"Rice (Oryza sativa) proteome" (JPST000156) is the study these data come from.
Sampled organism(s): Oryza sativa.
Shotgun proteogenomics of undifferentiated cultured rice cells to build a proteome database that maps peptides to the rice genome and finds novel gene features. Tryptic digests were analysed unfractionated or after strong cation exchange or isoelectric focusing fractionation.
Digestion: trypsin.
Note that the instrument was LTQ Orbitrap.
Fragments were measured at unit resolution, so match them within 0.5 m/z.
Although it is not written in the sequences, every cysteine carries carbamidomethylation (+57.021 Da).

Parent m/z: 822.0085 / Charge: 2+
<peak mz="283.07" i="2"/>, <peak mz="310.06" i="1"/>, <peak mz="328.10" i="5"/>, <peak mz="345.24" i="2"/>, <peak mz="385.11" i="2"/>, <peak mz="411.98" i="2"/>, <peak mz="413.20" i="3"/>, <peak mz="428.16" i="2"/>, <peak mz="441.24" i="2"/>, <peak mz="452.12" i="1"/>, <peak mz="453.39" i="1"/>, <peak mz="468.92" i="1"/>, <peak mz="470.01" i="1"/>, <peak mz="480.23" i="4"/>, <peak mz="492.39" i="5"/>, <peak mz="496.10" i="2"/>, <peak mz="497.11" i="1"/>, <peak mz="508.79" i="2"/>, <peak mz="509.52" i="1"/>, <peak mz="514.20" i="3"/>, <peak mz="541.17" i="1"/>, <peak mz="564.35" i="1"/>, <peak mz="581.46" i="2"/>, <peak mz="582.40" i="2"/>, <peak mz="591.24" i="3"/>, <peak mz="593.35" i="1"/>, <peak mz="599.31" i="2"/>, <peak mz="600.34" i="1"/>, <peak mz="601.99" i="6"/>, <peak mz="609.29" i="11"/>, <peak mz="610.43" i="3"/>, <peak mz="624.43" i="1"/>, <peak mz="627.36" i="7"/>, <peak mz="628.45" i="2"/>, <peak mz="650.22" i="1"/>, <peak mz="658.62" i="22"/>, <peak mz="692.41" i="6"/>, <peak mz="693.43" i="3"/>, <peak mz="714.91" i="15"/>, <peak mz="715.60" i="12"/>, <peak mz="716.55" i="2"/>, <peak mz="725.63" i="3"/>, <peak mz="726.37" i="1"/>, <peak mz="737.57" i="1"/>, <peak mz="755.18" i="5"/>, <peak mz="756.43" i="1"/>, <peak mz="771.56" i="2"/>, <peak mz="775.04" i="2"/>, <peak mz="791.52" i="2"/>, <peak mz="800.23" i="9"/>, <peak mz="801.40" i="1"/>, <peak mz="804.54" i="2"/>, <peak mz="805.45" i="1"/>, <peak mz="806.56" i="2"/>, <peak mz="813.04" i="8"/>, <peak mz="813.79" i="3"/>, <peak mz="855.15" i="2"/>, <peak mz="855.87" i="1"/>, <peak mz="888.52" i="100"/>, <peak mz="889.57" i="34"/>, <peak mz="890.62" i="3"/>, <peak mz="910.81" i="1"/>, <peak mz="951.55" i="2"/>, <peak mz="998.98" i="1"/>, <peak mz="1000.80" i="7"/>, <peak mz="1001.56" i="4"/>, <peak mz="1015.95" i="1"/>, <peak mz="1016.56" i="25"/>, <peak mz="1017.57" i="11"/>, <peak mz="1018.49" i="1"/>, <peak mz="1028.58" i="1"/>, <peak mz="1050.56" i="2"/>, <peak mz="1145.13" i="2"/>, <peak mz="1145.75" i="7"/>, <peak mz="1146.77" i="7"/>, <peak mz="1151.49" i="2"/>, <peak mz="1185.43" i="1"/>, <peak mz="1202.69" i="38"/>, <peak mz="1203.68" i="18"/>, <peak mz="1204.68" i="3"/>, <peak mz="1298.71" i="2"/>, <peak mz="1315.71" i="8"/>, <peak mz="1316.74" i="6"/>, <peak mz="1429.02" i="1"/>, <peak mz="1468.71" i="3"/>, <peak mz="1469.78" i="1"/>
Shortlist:
#1 TLLLGEKPVTVFGIR (confidence 99%)
PTMs: none; Formula: C77H131N19O20; Error: +12.6 ppm; Cleavages seen: 11 of 14; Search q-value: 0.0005; Protein match: Glyceraldehyde-3-phosphate dehydrogenase 1, cytosolic (GAPC1, Q0J8A4); Location: 68-82; Measured neutral mass: 1642.002 Da
Assignments: a4 = 413.20 | b5-H2O = 480.23 | y4 = 492.39 | y9++ = 508.79 | y5 = 591.24 | a6 = 599.31 | y11++ = 601.99 | b6-H2O = 609.29 | b6-H2O iso1 = 610.43 | b6 = 627.36 | b6 iso1 = 628.45 | y12++ = 658.62 | y6 = 692.41 | y6 iso1 = 693.43 | y13++ = 714.91 | y7 = 791.52 | precursor-H2O++ = 813.04 | y8 = 888.52 | y8 iso1 = 889.57 | y9 = 1016.56 | y9 iso1 = 1017.57 | y10 = 1145.75 | y11 = 1202.69 | y11 iso1 = 1203.68 | y12 = 1315.71 | y12 iso1 = 1316.74 | b14 = 1468.71 | b14 iso1 = 1469.78